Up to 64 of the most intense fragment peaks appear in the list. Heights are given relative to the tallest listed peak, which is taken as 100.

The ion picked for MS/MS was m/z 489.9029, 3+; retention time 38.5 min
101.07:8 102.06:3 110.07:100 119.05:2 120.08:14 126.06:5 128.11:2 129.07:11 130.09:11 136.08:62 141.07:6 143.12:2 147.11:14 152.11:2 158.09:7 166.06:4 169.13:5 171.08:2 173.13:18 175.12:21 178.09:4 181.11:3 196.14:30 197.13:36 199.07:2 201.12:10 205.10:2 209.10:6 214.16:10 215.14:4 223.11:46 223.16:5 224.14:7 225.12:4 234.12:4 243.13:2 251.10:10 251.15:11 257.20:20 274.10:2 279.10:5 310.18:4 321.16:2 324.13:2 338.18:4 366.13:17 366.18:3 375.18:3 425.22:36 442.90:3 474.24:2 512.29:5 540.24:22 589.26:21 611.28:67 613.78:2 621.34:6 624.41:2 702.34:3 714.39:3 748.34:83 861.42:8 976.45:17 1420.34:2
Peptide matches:
#1 QLSYDLHADSYR: near certain, 99%
Modified residues: none
Molecular formula: C64H94N18O22
Calculated mass: 1466.6790 Da
Explained intensity: 74%
Bond coverage: 9 of 11
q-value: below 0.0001
Neutral mass: 1466.687 Da
Assigned peaks:
| m/z | ion |
|---|---|
| 175.12 | y1 |
| 338.18 | y2 |
| 425.22 | y3 |
| 540.24 | y4 |
| 611.28 | y5 |
| 748.34 | y6 |
| 861.42 | y7 |
| 976.45 | y8 |
| 613.78 | y10²⁺ |
| 158.09 | y1-NH3 |
| 321.16 | y2-NH3 |
| 224.14 | b2-H2O |
| 225.12 | b2-NH3 |
| 474.24 | b4-H2O |
| 589.26 | b5-H2O |
| 702.34 | b6-H2O |
| 101.07 | a1 |
| 214.16 | a2 |
| 173.13 | LS-CO internal |
| 181.11 | HA-CO internal |
| 201.12 | LS internal |
| 209.10 | HA internal |
| 223.11 | SY-CO internal |
| 223.16 | LH-CO internal |
| 251.10 | SY internal |
| 251.15 | LH internal |
| 274.10 | ADS internal |
| 279.10 | YD internal |
| 324.13 | HAD internal |
| 366.13 | SYD internal |
| 366.18 | DLH internal |
| 110.07 | imm(H) |
| 136.08 | imm(Y) |

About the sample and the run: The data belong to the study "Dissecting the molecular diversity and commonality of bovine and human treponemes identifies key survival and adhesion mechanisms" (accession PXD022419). Sample conditions: material: cell pellet. The digesting enzyme was trypsin. The peptides were measured on Q Exactive.